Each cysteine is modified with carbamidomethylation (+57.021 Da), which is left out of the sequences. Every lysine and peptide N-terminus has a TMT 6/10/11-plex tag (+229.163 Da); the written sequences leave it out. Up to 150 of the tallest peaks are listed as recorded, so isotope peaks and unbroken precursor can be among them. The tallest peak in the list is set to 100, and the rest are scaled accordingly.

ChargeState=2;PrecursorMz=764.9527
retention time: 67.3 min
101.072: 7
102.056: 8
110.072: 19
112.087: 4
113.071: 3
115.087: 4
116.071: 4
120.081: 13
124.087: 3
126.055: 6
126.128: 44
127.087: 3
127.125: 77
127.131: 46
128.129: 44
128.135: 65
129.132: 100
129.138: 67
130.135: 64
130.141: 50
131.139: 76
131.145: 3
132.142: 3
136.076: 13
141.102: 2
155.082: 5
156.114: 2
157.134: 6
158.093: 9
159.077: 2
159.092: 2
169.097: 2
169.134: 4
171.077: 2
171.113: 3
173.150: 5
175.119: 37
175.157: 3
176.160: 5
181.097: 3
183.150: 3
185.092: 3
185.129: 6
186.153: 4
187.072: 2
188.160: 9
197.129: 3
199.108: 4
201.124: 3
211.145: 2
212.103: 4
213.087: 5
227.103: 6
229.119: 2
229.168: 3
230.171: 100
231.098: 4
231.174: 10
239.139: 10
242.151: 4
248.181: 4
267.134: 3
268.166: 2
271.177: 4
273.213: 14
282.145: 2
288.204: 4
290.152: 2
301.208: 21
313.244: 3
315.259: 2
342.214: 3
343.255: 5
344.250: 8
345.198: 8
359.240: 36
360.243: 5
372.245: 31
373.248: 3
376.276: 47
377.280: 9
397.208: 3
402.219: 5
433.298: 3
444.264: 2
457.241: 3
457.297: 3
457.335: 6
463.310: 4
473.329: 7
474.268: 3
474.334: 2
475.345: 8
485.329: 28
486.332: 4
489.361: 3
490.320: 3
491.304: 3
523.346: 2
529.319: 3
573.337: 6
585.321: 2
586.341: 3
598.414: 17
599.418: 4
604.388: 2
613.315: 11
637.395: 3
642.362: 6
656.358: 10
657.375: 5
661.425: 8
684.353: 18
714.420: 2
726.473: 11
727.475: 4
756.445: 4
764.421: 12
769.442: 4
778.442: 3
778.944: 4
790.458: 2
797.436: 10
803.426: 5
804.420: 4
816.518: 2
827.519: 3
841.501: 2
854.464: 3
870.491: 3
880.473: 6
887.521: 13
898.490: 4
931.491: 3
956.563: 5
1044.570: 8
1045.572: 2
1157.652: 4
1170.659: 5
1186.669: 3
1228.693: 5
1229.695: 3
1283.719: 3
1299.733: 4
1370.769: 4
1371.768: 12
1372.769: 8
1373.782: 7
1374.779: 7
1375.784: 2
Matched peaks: whole tag = 230.171, tag reporter = 129.132, tag reporter = 127.125, tag reporter = 131.139, tag reporter = 129.138, tag reporter = 128.135, tag reporter = 130.135, tag reporter = 130.141, tag reporter = 127.131, tag reporter = 126.128, tag reporter = 128.129, y1 = 175.119, y3 = 359.240, b2 = 372.245, b3 = 485.329, b1 = 301.208, b4 = 598.414, a1 = 273.213, b5 = 726.473, whole tag M+1 = 231.174, y1-17 = 158.093, a2 = 344.250, y9 = 1044.570, Imm-E = 102.056, Imm-Q = 101.072, y5 = 573.337, a3 = 457.335, y7 = 803.426, y11 = 1228.693, b7 = 956.563, y3 M+1 = 360.243, b9 = 1170.659, y7^2+ = 402.219, b3 M+1 = 486.332, y2-17 = 271.177, Imm-R-17 = 112.087, b5 M+1 = 727.475, y2 = 288.204, y10 = 1157.652, b4 M+1 = 599.418, y8 = 931.491, y3-17 = 342.214, y4-17 = 457.241, y11 M+1 = 1229.695, b6 = 827.519, b2 M+1 = 373.248, tag reporter = 131.145, tag reporter M+1 = 132.142, y4 = 474.268, y9 M+1 = 1045.572
Rank 1: AAILQTEVDALR (secure)
Modifications: only the fixed ones; Monoisotopic mass: 1527.8823 Da; Share of listed intensity explained: 67%; Cleavages seen: 11 of 11; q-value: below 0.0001

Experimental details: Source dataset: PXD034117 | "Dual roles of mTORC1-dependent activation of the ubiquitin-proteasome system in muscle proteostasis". Sample species: Mus musculus. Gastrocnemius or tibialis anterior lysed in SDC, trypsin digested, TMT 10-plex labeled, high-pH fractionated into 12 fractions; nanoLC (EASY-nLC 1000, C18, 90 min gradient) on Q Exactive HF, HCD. The sample: material: skeletal muscle. Proteins were subjected to digestion with trypsin. Measurements were performed with Q Exactive HF as the instrument.